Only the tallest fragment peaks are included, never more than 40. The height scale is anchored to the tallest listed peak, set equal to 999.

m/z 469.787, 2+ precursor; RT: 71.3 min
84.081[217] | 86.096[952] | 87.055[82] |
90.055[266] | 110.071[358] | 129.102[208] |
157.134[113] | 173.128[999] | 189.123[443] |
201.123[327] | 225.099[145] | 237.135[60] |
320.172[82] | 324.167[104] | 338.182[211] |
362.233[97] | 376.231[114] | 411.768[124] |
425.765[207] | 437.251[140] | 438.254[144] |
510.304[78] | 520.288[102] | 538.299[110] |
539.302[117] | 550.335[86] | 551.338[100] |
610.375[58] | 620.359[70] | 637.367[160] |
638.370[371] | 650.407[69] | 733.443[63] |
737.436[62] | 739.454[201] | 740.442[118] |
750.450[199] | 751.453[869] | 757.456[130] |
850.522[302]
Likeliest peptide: SLLSHVIVA
Probability: 0.90
Close rivals: VHTVLSLIG - 0.05
Modified residues: none
Molecular formula: C43H75N11O12
Cleavages seen: 5 of 8
Source protein: Serine/threonine-protein kinase ATR (ATR, Q13535)
Organism: Homo sapiens
Fragment matches (first sequence): 173.128 a2, 86.096 imm(L/I), 189.123 y2, 110.071 imm(H), 201.123 b2, 90.055 y1, 338.182 LSH internal, 750.450 b7, 637.367 b6, 225.099 SH internal, 437.251 LSHV internal, 538.299 b5, 324.167 SHV internal, 520.288 b5-H2O, 320.172 LSH-H2O internal, 510.304 a5, 237.135 HV internal

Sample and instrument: Taxon: Homo sapiens. The sample: run type: fraction series; strain: SK-N-MC expressing HLA-A*02:01; material: cells; health: Ewing sarcoma; treatment: interferon gamma; dose: 100 IU/mL; time: 24 h; extract: HLA class I peptides (bb7.2 immunoprecipitation); fraction: 6. The peptides were analyzed without enzymatic digestion. Fragmentation: HCD; instrument: Orbitrap Fusion.